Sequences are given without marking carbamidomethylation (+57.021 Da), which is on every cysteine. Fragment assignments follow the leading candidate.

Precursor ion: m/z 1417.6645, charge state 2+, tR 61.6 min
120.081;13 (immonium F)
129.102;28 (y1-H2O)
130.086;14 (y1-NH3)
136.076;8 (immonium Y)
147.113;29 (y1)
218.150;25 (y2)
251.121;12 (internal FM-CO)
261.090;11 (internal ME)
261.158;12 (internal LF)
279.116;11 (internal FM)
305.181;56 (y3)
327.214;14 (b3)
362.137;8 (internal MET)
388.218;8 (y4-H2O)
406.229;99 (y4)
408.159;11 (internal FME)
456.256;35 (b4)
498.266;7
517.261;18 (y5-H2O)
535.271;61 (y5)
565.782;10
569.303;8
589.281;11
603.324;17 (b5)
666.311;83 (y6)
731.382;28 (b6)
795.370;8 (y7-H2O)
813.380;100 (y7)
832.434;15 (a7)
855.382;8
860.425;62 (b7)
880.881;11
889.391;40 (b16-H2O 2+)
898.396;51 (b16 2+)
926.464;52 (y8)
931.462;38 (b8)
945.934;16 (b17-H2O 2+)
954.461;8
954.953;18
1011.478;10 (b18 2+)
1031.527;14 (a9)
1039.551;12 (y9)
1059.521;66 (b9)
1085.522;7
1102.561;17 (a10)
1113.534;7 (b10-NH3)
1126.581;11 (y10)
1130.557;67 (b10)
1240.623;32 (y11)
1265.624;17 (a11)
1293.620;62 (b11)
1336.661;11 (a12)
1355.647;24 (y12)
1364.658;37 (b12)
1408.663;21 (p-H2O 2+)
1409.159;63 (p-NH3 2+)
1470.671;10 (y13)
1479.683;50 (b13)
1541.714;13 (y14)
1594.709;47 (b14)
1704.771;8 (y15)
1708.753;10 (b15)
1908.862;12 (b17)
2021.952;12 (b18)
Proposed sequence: RAVEFQEAQAYADDNSLLFMETSAK, 0.99
Modifications: none
Molecular formula: C123H188N32O43S
Calculated mass: 2833.3229 Da
Precursor error: -3.0 ppm
Explained intensity: 95%
Cleavages seen: 22 of 24
Protein match: Ras-related protein Rab-5C (RAB5C, P51148)
Species: Homo sapiens
Measured neutral mass: 2833.314 Da

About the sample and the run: Sample organism: Homo sapiens. The sample: strain: HEK293; material: cells; extract: total proteome; method: SILAC labelling; fraction: 08. Proteins were digested with trypsin. The spectra were recorded with HCD fragmentation.